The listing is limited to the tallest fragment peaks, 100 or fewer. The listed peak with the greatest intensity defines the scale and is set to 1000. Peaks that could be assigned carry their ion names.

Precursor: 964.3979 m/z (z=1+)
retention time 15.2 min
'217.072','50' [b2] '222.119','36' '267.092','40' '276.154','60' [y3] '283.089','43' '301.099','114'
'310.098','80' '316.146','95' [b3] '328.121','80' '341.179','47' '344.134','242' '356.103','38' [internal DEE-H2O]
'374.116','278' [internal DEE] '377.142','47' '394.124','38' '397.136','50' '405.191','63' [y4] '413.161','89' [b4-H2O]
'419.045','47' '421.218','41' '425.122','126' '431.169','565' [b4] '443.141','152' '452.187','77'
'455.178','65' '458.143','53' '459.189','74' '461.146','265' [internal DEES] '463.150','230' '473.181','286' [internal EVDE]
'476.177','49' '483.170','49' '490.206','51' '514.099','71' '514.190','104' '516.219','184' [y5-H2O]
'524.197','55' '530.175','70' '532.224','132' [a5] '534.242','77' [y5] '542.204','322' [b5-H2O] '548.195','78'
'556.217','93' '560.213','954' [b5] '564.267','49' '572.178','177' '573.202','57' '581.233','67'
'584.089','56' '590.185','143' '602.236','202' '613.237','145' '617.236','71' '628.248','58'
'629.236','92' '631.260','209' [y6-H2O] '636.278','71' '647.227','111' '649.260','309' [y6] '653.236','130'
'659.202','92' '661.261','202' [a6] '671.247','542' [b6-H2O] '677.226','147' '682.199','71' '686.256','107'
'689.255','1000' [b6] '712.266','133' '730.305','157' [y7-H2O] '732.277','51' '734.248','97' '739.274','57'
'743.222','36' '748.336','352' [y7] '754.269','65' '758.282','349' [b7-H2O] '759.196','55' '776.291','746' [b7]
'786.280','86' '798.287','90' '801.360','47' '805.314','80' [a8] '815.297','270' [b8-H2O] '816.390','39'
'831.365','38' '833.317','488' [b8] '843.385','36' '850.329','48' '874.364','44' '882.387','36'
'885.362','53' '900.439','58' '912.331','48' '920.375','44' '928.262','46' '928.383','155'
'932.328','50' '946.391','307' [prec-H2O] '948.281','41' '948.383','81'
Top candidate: SEVDEESGL 99%
Mods: none
Theoretical neutral mass: 963.4033 Da
Error: -13.1 ppm
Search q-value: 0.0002
From protein: Zinc finger protein 638 (ZNF638, Q14966)
Taxon: Homo sapiens

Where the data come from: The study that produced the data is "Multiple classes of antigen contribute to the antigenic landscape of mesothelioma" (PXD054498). Species: Homo sapiens. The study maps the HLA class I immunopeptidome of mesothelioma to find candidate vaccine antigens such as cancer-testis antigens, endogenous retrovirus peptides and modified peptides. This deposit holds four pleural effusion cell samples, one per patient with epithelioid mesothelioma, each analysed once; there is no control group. Experimental condition: material: pleural effusion cells; clinical group: epithelioid malignant pleural mesothelioma; extract: HLA class I peptides (W6/32 immunoprecipitation). The workflow contained no protease digestion step. Instrument used: Bruker Daltonics timsTOF series.